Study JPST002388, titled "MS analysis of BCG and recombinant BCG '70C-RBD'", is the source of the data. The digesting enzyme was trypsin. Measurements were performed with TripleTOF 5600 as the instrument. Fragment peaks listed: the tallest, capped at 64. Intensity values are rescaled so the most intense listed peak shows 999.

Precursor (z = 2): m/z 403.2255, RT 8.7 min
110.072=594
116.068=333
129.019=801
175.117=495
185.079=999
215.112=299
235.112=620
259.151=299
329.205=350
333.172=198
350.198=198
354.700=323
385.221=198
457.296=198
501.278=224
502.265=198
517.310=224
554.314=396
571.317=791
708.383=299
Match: PHNKPGR - very high
Modified residues: none
Molecular formula: C34H56N14O9
Calculated mass: 804.4355 Da
Precursor error: +1.2 ppm
Explained intensity: 54%
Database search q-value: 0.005
Termini: one end was not made by the enzyme
Order not shown by the fragments: P5-G6
Ion assignments:
  175.117 y1 +R
  329.205 y3 +PG
  457.296 y4 +K
  571.317 y5 +N
  708.383 y6 +H
  354.700 y6²⁺
  235.112 b2 +PH
  215.112 y2-NH3
  554.314 y5-NH3
  110.072 imm H